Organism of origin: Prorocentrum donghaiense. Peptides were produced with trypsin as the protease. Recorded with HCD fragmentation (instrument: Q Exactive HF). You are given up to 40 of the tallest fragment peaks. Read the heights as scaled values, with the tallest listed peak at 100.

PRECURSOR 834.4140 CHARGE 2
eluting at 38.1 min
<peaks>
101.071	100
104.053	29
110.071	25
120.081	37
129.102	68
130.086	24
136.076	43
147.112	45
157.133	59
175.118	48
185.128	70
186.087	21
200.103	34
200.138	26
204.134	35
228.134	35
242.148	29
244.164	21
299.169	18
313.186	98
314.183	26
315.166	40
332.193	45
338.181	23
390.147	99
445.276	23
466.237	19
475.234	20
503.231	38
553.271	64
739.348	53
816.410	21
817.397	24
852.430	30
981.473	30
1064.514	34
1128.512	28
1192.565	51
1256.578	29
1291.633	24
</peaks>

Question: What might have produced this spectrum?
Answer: LAQVQM[Oxidation]ELWSQYR, very strong

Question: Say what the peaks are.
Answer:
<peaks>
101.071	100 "immonium Q"
104.053	29 "immonium M"
110.071	25 "?"
120.081	37 "?"
129.102	68 "?"
130.086	24 "?"
136.076	43 "immonium Y"
147.112	45 "?"
157.133	59 "a2"
175.118	48 "y1"
185.128	70 "b2"
186.087	21 "?"
200.103	34 "?"
200.138	26 "?"
204.134	35 "?"
228.134	35 "?"
242.148	29 "?"
244.164	21 "?"
299.169	18 "internal-AQV"
313.186	98 "b3"
314.183	26 "?"
315.166	40 "?"
332.193	45 "?"
338.181	23 "y2"
390.147	99 "?"
445.276	23 "?"
466.237	19 "y3"
475.234	20 "?"
503.231	38 "?"
553.271	64 "y4"
739.348	53 "y5"
816.410	21 "?"
817.397	24 "?"
852.430	30 "y6"
981.473	30 "y7"
1064.514	34 "y8-64"
1128.512	28 "y8"
1192.565	51 "y9-64"
1256.578	29 "y9"
1291.633	24 "y10-64"
</peaks>

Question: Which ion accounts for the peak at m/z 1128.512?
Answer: The annotation at m/z 1128.512 is y8, which stands for the last 8 residues (MELWSQYR), charge 1+.

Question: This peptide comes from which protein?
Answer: Uncharacterized protein (PCOR1329_LOCUS12796, A0ABN9QMV6, Prorocentrum cordatum), residues 83 to 95.

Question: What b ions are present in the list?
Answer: b2 and b3.